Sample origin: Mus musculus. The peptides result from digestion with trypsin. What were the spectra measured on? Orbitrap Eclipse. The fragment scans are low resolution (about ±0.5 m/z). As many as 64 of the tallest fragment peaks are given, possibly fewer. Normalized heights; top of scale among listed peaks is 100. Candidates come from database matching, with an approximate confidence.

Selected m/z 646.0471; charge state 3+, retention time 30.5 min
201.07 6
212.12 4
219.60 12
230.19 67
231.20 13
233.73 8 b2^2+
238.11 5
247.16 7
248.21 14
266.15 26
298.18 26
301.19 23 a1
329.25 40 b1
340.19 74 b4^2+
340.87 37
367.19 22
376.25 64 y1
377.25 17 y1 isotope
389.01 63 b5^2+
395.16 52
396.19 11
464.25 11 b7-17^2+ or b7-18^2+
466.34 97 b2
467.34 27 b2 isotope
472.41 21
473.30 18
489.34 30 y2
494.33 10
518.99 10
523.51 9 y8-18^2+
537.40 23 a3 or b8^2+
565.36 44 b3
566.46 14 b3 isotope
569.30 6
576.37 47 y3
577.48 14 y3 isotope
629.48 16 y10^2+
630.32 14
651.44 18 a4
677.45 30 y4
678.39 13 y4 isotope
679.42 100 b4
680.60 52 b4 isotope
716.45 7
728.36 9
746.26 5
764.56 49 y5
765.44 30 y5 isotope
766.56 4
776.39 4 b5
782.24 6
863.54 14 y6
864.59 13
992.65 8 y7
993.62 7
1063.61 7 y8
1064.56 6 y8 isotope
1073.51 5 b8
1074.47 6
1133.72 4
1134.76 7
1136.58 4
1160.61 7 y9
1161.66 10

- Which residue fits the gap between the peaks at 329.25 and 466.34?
  A difference of 137.09 is observed; it matches histidine (H), residue mass 137.06.

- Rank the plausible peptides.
  (tmt)-VHVNPPAEVSTSLK(tmt)
Est. probability: 99%

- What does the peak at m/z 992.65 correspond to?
  Peak at m/z 992.65, assigned y7: the last 7 residues (EVSTSLK), charge 1+.

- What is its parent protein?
  Alpha-1,3-mannosyl-glycoprotein 4-beta-N-acetylglucosaminyltransferase A (Mgat4a, Q812G0), residues 388 to 401.